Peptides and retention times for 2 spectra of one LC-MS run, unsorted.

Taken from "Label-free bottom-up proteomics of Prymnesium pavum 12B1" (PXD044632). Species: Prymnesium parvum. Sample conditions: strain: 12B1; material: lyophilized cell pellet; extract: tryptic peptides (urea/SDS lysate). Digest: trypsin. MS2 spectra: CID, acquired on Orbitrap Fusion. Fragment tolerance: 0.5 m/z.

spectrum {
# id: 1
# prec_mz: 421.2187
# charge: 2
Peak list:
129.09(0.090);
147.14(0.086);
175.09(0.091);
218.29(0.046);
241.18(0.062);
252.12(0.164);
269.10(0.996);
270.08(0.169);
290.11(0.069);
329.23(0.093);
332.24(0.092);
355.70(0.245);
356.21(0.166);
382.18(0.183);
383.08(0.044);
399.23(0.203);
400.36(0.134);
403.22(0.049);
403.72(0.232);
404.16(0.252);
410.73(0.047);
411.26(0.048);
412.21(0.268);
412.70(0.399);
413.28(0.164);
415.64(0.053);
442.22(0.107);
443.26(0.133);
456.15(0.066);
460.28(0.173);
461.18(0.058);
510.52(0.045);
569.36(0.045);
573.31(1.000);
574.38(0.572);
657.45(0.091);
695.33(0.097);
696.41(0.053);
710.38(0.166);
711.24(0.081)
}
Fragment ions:
147.14  y1
218.29  y2
332.24  y4
460.28  y5
573.31  y6
710.38  y7
355.70  y7^2
269.10  b2
382.18  b3
695.33  b7
129.09  y1-18
442.22  y5-18
443.26  y5-17
241.18  a2
412.70  prec-18^2
383.08  b3 13C
461.18  y5 13C
696.41  b7 13C
711.24  y7 13C
Best match: MHLQGGAK - 0.99
Retention time: 11.1 min

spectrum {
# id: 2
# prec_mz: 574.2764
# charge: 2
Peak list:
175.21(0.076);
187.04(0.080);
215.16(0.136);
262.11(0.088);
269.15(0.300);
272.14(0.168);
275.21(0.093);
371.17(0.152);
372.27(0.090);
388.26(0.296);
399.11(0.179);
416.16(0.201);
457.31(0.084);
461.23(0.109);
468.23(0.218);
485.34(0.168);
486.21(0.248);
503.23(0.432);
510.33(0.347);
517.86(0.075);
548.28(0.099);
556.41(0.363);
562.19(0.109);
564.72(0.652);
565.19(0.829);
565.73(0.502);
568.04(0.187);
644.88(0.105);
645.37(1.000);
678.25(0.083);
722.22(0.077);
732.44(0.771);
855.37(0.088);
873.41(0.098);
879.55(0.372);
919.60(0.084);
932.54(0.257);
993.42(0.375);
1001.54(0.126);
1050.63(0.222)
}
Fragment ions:
275.21  y2
461.23  y3
548.28  y4
645.37  y5
732.44  y6
879.55  y7
993.42  y8
1050.63  y9
269.15  b3
416.16  b4
503.23  b5
873.41  b8
1001.54  b9
399.11  b4-17
485.34  b5-18
486.21  b5-17
855.37  b8-18
388.26  a4
565.19  prec-18^2
Best match: PGNFSPSWQK - 0.99
Retention time: 55.9 min